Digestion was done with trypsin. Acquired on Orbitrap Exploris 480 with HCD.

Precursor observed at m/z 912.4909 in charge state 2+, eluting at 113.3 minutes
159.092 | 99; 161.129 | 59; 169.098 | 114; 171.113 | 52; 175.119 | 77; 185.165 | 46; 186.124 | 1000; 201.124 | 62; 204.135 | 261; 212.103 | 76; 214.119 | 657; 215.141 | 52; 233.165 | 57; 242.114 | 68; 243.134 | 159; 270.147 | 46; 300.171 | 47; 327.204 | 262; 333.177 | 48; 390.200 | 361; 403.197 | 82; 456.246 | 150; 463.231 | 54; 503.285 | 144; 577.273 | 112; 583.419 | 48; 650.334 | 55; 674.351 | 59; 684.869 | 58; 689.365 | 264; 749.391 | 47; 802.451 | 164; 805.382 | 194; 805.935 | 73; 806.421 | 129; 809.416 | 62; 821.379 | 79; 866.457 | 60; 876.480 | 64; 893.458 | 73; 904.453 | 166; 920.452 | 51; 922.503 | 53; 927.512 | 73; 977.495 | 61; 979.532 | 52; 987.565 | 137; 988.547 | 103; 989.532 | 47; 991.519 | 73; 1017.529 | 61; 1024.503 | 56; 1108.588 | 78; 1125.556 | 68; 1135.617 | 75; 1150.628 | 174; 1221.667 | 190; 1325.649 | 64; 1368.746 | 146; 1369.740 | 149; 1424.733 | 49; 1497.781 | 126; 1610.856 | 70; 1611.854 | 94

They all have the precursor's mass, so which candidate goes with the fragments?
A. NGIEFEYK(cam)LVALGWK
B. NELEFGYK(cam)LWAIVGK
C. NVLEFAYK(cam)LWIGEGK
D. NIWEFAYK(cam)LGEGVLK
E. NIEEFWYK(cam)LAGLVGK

Answer: C

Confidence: probable
Labelled peaks:
186.124,a2
214.119,b2
390.200,y4
689.365,y6
327.204,b3
204.135,y2
1221.667,y10
1150.628,y9
802.451,y7
243.134,internal LE
456.246,b4
1369.740,y11+i
1368.746,y11
503.285,y5
987.565,y8
1497.781,y12
159.092,immonium W
1611.854,y13+i
1135.617,b9
805.935,y13^2
1610.856,y13
674.351,b6
684.869,y11^2
171.113,internal IG
215.141,internal LE-CO
333.177,y3
749.391,y12^2
300.171,internal LW